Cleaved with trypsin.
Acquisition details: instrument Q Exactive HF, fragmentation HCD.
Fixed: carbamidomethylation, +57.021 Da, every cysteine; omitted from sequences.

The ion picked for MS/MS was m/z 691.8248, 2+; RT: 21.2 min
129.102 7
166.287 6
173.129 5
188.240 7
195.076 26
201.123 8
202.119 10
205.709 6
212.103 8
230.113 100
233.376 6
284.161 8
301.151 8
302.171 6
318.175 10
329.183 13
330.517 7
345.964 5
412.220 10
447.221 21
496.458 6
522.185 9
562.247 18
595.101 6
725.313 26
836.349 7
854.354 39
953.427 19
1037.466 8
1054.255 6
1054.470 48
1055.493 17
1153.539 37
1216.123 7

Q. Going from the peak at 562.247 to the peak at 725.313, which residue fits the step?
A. Gap: 163.066 | Match: tyrosine (Y) | Residue mass: 163.063

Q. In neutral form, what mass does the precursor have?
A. Multiplying (m/z − 1.00728) by 2 gives a neutral mass of 1381.635 Da.

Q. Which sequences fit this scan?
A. TQVTVEYDENGK
P(correct): 99%
Also possible: none

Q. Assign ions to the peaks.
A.
  318.175 y3
  447.221 y4
  562.247 y5
  725.313 y6
  854.354 y7
  953.427 y8
  1054.470 y9
  1153.539 y10
  230.113 b2
  329.183 b3
  129.102 y1-H2O
  301.151 y3-NH3
  836.349 y7-H2O
  212.103 b2-H2O
  412.220 b4-H2O
  202.119 a2
  173.129 internal VT-CO
  201.123 internal VT
  522.185 internal YDEN

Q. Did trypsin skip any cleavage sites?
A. Count: 0.